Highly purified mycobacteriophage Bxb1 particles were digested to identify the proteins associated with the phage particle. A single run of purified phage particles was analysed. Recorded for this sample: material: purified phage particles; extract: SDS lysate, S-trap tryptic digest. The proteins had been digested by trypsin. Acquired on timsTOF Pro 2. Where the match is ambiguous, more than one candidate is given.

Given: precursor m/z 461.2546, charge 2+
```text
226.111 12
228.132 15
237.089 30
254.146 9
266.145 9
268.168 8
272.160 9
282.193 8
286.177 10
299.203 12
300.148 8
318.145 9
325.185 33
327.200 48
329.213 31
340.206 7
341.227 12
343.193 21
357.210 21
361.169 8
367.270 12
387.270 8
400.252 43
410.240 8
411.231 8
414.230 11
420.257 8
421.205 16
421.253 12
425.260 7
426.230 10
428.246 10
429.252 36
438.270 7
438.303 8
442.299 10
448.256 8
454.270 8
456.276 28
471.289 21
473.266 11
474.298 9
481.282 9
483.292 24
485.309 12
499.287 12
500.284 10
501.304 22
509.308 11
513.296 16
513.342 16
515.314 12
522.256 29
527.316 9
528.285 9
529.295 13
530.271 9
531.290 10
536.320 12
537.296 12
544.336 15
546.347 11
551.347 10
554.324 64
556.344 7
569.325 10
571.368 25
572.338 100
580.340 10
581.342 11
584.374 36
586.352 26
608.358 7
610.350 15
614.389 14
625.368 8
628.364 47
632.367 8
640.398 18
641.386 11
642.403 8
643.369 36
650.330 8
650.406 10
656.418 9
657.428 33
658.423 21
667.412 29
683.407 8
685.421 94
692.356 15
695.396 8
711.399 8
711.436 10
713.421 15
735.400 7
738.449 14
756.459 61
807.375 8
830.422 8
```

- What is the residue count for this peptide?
  Its length is 9 residues.

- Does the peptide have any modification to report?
  Yes, it carries oxidation on M9.

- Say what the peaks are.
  {"237.089": "y2", "421.205": "y4", "522.256": "y5", "692.356": "y7", "329.213": "b3", "400.252": "b4", "501.304": "b5", "572.338": "b6", "685.421": "b7", "756.459": "b8", "357.210": "y4-CH4SO", "529.295": "y6-CH4SO", "628.364": "y7-CH4SO", "483.292": "b5-H2O", "554.324": "b6-H2O", "667.412": "b7-H2O", "738.449": "b8-H2O", "657.428": "a7", "429.252": "parent-CH4SO++", "254.146": "internal VAT-H2O", "272.160": "internal VAT", "343.193": "internal VATA"}

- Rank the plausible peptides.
  1. TKVATAIAM[+15.9949] - 99%